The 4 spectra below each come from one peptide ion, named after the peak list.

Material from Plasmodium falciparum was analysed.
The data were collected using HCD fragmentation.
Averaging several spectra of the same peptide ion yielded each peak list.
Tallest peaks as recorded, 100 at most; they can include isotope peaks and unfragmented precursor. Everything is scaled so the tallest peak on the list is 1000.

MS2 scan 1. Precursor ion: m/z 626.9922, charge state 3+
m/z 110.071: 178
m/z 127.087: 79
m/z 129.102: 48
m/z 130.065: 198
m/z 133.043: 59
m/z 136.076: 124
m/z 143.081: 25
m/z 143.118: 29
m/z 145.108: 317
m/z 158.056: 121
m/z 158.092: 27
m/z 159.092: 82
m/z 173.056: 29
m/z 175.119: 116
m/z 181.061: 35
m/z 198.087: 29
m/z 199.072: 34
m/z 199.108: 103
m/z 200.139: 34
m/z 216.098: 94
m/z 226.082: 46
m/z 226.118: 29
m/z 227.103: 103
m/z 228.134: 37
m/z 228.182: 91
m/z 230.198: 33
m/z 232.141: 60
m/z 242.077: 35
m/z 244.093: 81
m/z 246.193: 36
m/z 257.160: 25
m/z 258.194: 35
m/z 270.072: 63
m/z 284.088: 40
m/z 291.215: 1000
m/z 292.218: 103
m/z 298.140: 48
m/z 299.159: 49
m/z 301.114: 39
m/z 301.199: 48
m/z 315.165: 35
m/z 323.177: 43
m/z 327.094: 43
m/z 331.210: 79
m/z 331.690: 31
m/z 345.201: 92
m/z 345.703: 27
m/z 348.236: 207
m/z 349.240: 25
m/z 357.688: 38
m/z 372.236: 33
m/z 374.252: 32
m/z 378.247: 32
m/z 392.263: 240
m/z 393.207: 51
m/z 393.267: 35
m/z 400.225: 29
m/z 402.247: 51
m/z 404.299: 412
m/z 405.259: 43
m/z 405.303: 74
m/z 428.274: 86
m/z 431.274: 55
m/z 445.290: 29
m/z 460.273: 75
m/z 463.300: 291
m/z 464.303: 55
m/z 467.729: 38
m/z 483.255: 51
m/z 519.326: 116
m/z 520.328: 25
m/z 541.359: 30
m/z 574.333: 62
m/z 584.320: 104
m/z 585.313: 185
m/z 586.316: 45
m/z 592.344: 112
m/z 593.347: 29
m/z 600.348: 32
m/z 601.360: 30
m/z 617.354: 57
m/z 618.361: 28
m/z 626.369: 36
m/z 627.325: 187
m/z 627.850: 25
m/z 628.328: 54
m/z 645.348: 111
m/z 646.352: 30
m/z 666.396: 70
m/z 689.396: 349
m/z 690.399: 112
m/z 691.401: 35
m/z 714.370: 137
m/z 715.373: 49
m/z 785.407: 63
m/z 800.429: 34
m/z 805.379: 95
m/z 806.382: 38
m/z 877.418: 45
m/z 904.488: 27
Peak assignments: immonium C(cam) (133.043), whole tag (145.108), immonium W (159.092), b1 (232.141), y1 (291.215), y1 iso1 (292.218), int(PEA) (298.140), int(VSQ) (315.165), b2 (331.210), y5++ (345.201), y5++ iso1 (345.703), y2-H2O (374.252), y2 (392.263), y2 iso1 (393.267), y6-H2O++ (400.225), a3 (431.274), y3-H2O (445.290), y3 (463.300), y3 iso1 (464.303), y4-H2O (574.333), y4 (592.344), y4 iso1 (593.347), a4 (617.354), a4 iso1 (618.361), b4 (645.348), b4 iso1 (646.352), y5 (689.396), y5 iso1 (690.399), y5 iso2 (691.401), y6-NH3 (800.429), b5 (805.379), b5 iso1 (806.382), y7 (904.488)
ID: [+144.1021]-SVQWC[+57.0215]AVSQPEATK[+144.1021]
Estimated probability: 99%
Intensity explained: 45%

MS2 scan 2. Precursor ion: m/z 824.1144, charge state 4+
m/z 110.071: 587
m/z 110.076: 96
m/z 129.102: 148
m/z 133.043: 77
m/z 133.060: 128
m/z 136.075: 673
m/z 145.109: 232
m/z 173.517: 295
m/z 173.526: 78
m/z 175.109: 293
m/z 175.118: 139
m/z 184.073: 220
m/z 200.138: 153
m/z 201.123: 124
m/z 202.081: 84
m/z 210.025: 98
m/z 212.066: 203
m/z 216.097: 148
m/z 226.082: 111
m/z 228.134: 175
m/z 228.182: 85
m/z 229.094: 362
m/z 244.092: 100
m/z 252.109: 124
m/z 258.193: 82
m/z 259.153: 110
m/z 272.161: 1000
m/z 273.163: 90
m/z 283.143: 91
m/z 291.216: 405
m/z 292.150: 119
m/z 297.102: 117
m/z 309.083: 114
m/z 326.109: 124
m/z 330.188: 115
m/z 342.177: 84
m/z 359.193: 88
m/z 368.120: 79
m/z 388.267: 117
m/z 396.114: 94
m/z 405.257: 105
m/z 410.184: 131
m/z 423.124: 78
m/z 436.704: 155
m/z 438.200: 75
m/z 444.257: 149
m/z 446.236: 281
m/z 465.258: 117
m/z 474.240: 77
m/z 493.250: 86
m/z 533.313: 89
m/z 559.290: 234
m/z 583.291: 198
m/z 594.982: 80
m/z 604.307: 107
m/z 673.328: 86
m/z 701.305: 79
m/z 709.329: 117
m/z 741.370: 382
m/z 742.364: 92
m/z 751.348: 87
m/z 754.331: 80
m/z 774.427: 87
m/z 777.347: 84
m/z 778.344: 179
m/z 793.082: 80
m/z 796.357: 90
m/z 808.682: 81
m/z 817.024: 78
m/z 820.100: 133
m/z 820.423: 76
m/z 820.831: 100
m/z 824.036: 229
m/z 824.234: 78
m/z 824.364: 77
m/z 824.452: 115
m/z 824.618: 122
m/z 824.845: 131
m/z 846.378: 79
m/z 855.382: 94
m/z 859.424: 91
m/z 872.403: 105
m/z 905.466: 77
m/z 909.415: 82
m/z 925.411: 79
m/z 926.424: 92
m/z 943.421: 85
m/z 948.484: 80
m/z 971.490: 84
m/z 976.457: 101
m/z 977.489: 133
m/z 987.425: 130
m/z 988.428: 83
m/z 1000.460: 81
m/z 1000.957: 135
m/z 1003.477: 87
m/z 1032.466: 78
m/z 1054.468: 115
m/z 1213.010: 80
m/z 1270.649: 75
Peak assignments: immonium H (110.071), immonium Y (136.075), whole tag (145.109), y1 (175.118), b1 (259.153), y5-H2O++ (283.143), y5++ (292.150), b2 (330.188), y3-NH3 (342.177), y8++ (436.704), y4 (446.236), a3 (465.258), b3 (493.250), y5 (583.291), y7 (741.370), y7 iso1 (742.364), b6-H2O (777.347), b6-NH3 (778.344), y8-NH3 (855.382), y8 (872.403), b7-NH3 (925.411), b7-NH3 iso1 (926.424), y9 (987.425), y9 iso1 (988.428), b16++ (1032.466)
ID: [+144.1021]-NAYTNSFMNNFHHNLNENDMGTHSSPR
Estimated probability: 90%
Intensity explained: 31%

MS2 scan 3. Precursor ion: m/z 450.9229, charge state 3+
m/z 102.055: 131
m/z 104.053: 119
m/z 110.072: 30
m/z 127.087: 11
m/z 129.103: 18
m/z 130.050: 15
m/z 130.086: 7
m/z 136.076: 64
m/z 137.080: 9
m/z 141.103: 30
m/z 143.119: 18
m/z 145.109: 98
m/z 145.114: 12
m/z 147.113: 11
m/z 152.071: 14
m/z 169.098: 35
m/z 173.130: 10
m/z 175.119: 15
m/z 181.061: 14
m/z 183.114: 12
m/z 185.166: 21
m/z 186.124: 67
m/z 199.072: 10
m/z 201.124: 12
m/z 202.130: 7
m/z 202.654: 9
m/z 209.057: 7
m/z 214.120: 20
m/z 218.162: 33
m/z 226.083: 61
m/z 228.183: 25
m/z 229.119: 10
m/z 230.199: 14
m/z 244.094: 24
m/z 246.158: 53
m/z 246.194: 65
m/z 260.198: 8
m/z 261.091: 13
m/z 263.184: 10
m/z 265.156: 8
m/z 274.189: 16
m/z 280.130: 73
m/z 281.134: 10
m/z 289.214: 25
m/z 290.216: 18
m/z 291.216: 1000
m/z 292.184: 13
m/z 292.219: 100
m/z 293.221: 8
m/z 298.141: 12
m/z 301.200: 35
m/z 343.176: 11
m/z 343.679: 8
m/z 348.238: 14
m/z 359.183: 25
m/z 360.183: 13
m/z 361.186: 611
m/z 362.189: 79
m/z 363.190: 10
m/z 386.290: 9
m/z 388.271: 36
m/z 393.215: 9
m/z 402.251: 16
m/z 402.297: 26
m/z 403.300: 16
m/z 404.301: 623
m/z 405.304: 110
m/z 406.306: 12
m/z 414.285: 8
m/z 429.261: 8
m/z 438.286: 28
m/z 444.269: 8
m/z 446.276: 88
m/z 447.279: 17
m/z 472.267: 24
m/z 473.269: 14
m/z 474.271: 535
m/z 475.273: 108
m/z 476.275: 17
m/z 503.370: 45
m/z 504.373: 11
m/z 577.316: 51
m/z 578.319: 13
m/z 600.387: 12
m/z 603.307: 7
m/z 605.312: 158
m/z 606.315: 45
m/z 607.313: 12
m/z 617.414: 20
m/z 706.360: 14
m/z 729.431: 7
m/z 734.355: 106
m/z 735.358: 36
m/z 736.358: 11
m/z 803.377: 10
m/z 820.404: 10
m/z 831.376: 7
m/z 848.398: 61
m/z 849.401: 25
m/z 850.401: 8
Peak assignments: immonium E (102.055), immonium M (104.053), whole tag (145.109), int(NV-CO) (186.124), int(DL-CO) (201.124), y2++ (202.654), int(NV) (214.120), a1 (218.162), int(EN-H2O) (226.083), int(DL) (229.119), int(EN) (244.094), b1 (246.158), int(ME) (261.091), y1-NH3 (274.189), y1 (291.216), y1 iso1 (292.219), y1 iso2 (293.221), b2-H2O (343.176), b2 (361.186), b2 iso1 (362.189), b2 iso2 (363.190), y2-H2O (386.290), y2 (404.301), y2 iso1 (405.304), y2 iso2 (406.306), a3 (446.276), a3 iso1 (447.279), b3 (474.271), b3 iso1 (475.273), b3 iso2 (476.275), y3 (503.370), y3 iso1 (504.373), a4 (577.316), a4 iso1 (578.319), y4-NH3 (600.387), b4 (605.312), b4 iso1 (606.315), b4 iso2 (607.313), y4 (617.414), a5 (706.360), y5-NH3 (729.431), b5 (734.355), b5 iso1 (735.358), b5 iso2 (736.358), a6 (820.404), b6-NH3 (831.376), b6 (848.398), b6 iso1 (849.401), b6 iso2 (850.401)
ID: [+144.1021]-TDLMENVIK[+144.1021]
Estimated probability: 99%
Intensity explained: 83%

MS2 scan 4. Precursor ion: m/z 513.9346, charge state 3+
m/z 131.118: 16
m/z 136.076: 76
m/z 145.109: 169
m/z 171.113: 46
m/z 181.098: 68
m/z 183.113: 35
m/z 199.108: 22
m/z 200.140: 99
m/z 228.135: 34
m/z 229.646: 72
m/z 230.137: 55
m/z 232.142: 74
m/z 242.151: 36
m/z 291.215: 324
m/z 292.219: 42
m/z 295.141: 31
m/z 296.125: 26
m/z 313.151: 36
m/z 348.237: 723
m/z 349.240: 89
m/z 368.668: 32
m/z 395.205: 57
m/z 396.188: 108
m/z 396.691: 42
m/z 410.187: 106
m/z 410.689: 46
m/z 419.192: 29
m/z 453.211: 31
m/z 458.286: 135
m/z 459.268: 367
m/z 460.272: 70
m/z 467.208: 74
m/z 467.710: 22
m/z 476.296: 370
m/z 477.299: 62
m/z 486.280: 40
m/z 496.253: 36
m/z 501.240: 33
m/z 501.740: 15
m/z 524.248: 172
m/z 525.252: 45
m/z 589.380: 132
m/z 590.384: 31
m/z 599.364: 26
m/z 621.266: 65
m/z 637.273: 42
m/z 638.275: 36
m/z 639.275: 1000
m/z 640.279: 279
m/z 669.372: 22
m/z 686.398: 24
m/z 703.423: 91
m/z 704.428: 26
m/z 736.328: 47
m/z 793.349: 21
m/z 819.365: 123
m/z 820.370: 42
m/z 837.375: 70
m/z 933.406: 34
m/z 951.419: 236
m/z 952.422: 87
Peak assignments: immonium Y (136.076), whole tag (145.109), int(PT-CO) (171.113), int(PT-H2O) (181.098), int(PT) (199.108), int(NI-CO) (200.140), int(NI) (228.135), y3-NH3++ (230.137), b1 (232.142), int(IQ) (242.151), y1 (291.215), y1 iso1 (292.219), int(PTN-H2O) (295.141), int(PTN) (313.151), y2 (348.237), y2 iso1 (349.240), b2 (395.205), y3-H2O (458.286), y3-NH3 (459.268), y3-NH3 iso1 (460.272), y3 (476.296), y3 iso1 (477.299), a3 (496.253), b3 (524.248), b3 iso1 (525.252), y4 (589.380), y4 iso1 (590.384), b4-H2O (621.266), b4 (639.275), b4 iso1 (640.279), y5-NH3 (686.398), y5 (703.423), y5 iso1 (704.428), b5 (736.328), b6-H2O (819.365), b6-H2O iso1 (820.370), b6 (837.375), b7-H2O (933.406), b7 (951.419), b7 iso1 (952.422)
ID: [+144.1021]-SYEDPTNIQGK[+144.1021]
Estimated probability: 99%
Intensity explained: 86%